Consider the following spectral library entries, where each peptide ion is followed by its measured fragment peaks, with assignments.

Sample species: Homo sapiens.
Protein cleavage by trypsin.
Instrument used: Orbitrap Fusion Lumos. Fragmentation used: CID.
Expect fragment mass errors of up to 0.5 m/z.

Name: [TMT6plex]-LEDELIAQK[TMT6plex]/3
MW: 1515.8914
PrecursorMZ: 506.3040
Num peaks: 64
200.1 36
230.1 74
231.2 58
244.0 39
252.6 50
279.6 42
288.2 226 y3++
343.3 55 b1
344.7 105 y4++
376.3 429 y1
377.3 210
393.2 68
413.7 58
415.2 128 b5++
425.4 37
427.2 68
428.0 38
430.3 40
442.3 35
444.2 71 a2
447.3 36
448.1 48
452.3 84
454.4 70
456.6 35
462.5 70
463.6 67
470.9 128
471.9 999 b6++
472.8 66
473.5 56
476.3 53
478.2 112
484.6 105
486.0 184
487.2 241 y2-NH3
488.3 681
489.3 192
492.1 323
493.3 75
494.4 49
496.5 64
497.4 279
498.2 40
500.3 149 parent-H2O+++
501.2 48
545.5 149
546.4 54
558.4 35 y3-NH3
571.3 71 b8++
575.4 371 y3
581.2 167
613.4 34
637.2 44
638.7 44
645.4 108
680.7 243
681.7 37
705.5 36
829.4 561 b5
830.4 63 b5 iso1
942.5 286 b6
943.5 34 b6 iso1
1013.6 48 b7
Assignment confidence: very strong, 99%

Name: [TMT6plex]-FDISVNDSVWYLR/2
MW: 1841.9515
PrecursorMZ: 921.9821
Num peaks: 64
492.3 519 b2
605.3 173 b3
696.8 76
747.6 65
748.9 77
763.4 65 a5
766.5 69
780.3 93
791.5 139 b5
823.5 999 y6
824.4 170 y6 iso1
833.6 67
841.7 62
854.2 85
869.0 92
869.7 157
873.6 89
877.3 64
892.3 74
894.8 76
897.5 67
898.5 89
899.5 142
900.8 216
902.6 79
904.3 75
905.7 180
910.6 74
913.3 149 parent-H2O++
938.2 132
973.7 68
976.4 70
987.0 111
989.4 106
1018.6 64
1020.5 675 b7
1021.6 184 b7 iso1
1022.6 93
1024.7 111
1026.3 210
1034.9 70
1052.5 145 y8
1055.8 68
1057.2 100
1067.1 115
1076.6 140
1088.8 104
1089.6 76
1099.6 72
1108.0 96
1139.4 91
1151.6 113 y9
1154.4 66
1186.3 62
1188.5 81 b9-H2O
1206.6 213 b9
1238.6 277 y10
1351.7 656 y11
1466.7 70 y12
1555.6 72 b11
1613.7 76
1684.8 72
1685.8 106
1686.8 62
Assignment confidence: very strong, 99%